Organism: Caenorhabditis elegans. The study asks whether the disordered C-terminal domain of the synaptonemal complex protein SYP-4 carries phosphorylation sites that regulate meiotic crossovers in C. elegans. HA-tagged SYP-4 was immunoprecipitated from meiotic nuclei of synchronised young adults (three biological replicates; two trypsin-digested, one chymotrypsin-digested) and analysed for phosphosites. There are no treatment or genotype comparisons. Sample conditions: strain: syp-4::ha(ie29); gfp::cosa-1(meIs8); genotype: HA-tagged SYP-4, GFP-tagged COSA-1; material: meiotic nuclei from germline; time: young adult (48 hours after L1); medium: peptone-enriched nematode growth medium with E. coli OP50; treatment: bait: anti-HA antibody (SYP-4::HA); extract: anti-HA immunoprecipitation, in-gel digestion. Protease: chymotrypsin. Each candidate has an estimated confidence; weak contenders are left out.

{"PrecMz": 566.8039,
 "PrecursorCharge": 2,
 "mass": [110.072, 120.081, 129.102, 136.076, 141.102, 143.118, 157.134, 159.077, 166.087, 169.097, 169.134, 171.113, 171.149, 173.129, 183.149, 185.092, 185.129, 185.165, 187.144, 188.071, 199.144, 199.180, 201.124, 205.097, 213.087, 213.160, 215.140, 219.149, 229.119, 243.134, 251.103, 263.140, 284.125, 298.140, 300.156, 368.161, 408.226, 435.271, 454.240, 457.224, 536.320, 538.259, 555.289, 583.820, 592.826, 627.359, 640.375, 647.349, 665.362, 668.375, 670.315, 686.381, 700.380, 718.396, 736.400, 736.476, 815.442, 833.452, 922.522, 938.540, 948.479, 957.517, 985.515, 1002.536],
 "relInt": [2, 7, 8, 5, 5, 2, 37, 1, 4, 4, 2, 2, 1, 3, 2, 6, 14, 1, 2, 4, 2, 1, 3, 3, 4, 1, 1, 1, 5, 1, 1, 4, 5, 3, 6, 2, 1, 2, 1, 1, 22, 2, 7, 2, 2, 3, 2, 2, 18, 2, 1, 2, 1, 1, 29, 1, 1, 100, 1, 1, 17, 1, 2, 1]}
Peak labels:
* 166.087 = y1 +F
* 435.271 = y3 +RI
* 536.320 = y4 +T
* 665.362 = y5 +E
* 736.400 = y6 +A
* 833.452 = y7 +P
* 948.479 = y8 +D
* 185.129 = b2 +AI
* 300.156 = b3 +D
* 647.349 = y5-H2O
* 718.396 = y6-H2O
* 815.442 = y7-H2O
* 408.226 = y7-H2O++
* 157.134 = a2
* 141.102 = internal PA-CO
* 169.097 = internal PA
* 185.092 = internal DP-CO
* 201.124 = internal ID-CO
* 213.087 = internal DP
* 229.119 = internal ID
* 284.125 = internal DPA
* 298.140 = internal PAE
* 555.289 = internal PAETR
* 668.375 = internal PAETRI
* 120.081 = imm. F
Best match: AIDPAETRIF (99%)
Theoretical neutral mass: 1131.5924 Da | Precursor mass error: +0.7 ppm | Matched intensity: 80% | Cleavages seen: 7 of 9 | Taxon: Caenorhabditis elegans | Termini: one end was not made by the enzyme | Residues whose order the peaks leave open: A1-I2, R8-I9